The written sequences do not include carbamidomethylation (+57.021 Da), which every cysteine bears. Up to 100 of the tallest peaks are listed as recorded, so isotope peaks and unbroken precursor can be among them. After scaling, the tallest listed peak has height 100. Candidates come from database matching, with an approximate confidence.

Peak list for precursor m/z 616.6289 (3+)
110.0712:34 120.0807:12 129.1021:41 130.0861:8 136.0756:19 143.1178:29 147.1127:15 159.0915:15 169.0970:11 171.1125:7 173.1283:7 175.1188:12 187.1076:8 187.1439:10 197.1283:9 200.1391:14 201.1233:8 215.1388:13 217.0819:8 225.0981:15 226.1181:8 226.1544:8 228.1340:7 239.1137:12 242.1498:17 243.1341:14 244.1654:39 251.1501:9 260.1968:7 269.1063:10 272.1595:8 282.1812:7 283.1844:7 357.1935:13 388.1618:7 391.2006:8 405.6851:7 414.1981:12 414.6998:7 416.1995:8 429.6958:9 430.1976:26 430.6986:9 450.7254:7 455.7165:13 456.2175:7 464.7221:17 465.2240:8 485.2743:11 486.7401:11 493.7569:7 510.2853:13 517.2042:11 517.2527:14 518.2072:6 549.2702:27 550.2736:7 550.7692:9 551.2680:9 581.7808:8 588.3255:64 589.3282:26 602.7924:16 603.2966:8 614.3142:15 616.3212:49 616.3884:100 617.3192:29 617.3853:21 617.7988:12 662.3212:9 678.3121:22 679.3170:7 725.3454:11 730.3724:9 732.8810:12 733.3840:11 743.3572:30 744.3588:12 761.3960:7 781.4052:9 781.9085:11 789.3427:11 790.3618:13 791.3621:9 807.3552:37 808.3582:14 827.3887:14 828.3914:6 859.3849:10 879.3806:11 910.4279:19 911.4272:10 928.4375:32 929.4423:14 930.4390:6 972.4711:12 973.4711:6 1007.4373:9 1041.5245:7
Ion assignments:
147.1127,y(1)+ +K
244.1654,y(2)+ +P
391.2006,y(3)+ +M[Oxidation]
549.2702,y(5)+ +GT
678.3121,y(6)+ +E
807.3552,y(7)+ +E
510.2853,b(4)+
827.3887,b(7)+ +MAD
414.1981,b(7)++
928.4375,b(8)+ +T
464.7221,b(8)++
1041.5245,b(9)+ +I
129.1021,y(1)-H2O+
130.0861,y(1)-NH3+
226.1544,y(2)-H2O+
485.2743,y(5)-CH4SO+
614.3142,y(6)-CH4SO+
743.3572,y(7)-CH4SO+
789.3427,y(7)-H2O+
405.6851,b(7)-NH3++
910.4279,b(8)-H2O+
455.7165,b(8)-H2O++
110.0712,imm(H)
414.6998,b(7)++ isotope
456.2175,b(8)-H2O++ isotope
465.2240,b(8)++ isotope
550.2736,y(5)+ isotope
679.3170,y(6)+ isotope
744.3588,y(7)-CH4SO+ isotope
808.3582,y(7)+ isotope
828.3914,b(7)+ isotope
911.4272,b(8)-H2O+ isotope
929.4423,b(8)+ isotope
930.4390,b(8)+ 2nd isotope
Candidates, best first:
#1 KLMHMADTIEEGTM[Oxidation]PK [0.99]
Monoisotopic mass: 1846.8627 Da
Error: +1.2 ppm
Bond coverage: 9 of 15
Protein: Guanine nucleotide-binding protein G(t) subunit alpha-1 (GNAT1, P04695)
Location: 102-117
Neutral mass: 1846.865 Da

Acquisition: organism=Bos taurus. Experimental condition: material: rod outer segment membranes. The enzyme used for digestion was trypsin. Measured on Orbitrap Exploris 480 (HCD).